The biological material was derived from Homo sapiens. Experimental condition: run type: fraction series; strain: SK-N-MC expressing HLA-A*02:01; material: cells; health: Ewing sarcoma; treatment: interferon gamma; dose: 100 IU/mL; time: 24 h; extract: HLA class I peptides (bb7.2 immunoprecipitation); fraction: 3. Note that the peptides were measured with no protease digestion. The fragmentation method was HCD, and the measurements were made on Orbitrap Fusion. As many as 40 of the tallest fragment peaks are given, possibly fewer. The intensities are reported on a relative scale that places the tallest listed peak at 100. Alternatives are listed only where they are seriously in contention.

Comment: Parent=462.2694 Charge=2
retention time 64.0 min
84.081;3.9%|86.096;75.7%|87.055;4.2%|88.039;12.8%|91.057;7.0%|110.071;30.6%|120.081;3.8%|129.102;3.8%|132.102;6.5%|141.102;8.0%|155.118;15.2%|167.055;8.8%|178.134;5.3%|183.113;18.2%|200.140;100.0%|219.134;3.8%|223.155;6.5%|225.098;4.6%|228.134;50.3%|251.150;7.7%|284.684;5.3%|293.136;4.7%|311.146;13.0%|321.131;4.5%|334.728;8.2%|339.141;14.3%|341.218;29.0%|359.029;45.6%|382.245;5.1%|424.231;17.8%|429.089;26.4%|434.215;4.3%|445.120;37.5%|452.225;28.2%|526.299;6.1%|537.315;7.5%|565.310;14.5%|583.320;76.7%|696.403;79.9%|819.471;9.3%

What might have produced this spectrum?
1. NLIGGSHLI: 99%

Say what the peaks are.
a2 at 200.140, y7 at 696.403, y6 at 583.320, Imm-L/I at 86.096, b2 at 228.134, Imm-H at 110.071, b3 at 341.218, y6-H2O at 565.310, int(GGSH) at 339.141, int(HL) at 251.150, y1 at 132.102, int(HL-CO) at 223.155, y5 at 526.299, y3 at 382.245, int(SH) at 225.098, a1 at 87.055

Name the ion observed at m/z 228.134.
The signal at m/z 228.134 is annotated b2: the first 2 residues (NL), charge 1+.

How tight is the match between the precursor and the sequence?
From the calculated m/z, 462.2691, an error of +0.7 ppm follows.

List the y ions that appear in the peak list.
y1, y3, y5, y6 and y7.

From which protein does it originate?
DNA repair and recombination protein RAD54B (RAD54B, Q9Y620), residues 728 to 736.